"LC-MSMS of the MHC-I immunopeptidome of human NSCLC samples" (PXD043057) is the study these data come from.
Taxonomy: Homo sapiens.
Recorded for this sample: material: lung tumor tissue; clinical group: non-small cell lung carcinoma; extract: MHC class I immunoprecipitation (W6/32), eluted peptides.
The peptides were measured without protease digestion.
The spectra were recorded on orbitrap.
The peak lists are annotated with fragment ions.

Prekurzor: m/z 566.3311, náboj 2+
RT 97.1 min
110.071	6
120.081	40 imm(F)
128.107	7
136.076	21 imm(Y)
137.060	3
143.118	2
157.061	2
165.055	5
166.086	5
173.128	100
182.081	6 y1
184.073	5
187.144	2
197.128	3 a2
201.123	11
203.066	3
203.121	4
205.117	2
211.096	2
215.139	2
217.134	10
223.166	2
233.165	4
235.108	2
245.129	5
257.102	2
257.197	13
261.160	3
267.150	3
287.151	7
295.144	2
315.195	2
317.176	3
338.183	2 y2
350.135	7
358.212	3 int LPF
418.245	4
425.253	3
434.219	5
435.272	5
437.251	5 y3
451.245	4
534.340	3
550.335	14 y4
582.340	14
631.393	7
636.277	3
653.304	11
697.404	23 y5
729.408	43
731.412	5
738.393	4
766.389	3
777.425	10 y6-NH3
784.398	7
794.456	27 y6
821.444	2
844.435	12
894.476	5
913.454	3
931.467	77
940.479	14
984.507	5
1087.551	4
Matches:
* [Gln->pyro-Glu]-QLLPFLVRY [99%]
Mods: cyclisation to pyroglutamate on the N-terminus; Formula: C57H86N12O12; Calculated monoisotopic mass: 1130.6488 Da; Protein: Neurochondrin (NCDN, Q9UBB6); Observed mass: 1130.648 Da